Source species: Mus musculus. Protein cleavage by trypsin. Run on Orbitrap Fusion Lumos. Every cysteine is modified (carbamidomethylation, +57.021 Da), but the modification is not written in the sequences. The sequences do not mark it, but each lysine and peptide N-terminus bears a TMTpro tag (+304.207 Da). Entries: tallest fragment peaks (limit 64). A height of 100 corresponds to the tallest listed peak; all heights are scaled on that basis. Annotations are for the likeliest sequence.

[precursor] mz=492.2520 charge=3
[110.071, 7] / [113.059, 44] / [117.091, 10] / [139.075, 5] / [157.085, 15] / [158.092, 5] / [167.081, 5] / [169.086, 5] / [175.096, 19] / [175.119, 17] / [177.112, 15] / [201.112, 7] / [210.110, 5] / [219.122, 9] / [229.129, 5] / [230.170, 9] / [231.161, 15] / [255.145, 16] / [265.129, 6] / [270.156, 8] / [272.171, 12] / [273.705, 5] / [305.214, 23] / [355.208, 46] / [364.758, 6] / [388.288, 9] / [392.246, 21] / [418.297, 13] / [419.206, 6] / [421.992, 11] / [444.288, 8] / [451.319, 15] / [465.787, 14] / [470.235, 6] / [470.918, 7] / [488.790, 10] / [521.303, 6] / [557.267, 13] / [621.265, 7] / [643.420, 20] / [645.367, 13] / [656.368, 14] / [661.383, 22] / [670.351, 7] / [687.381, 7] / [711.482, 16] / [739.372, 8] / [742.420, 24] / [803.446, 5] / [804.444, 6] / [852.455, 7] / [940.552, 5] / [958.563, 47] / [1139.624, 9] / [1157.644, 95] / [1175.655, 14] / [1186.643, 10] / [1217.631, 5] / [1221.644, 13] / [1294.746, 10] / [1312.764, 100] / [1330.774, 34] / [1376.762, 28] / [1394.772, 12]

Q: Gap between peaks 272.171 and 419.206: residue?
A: Delta = 147.035; match: methionine (M) with oxidation (residue mass 147.035).

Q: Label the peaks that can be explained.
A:
175.119	y1 +R
272.171	y2 +P
419.206	y3 +M(+15.99)
210.110	y3^2
621.265	y5 +SD
231.161	b1^2 +R
158.092	y1-NH3
255.145	y2-NH3
355.208	y3-CH4SO
470.235	y4-CH4SO
557.267	y5-CH4SO
670.351	y6-CH4SO
643.420	b3-H3PO4
958.563	b6-H3PO4
470.918	p-CH4SO^3
305.214	cleaved tag

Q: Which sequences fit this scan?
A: RIS(+79.97)LSDM(+15.99)PR
ID confidence: 95%
Next best: RISLS(+79.97)DM(+15.99)PR (prob. 5%)

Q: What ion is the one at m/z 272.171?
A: The peak at m/z 272.171 is assigned to y2, which represents the last 2 residues (PR), charge 1+.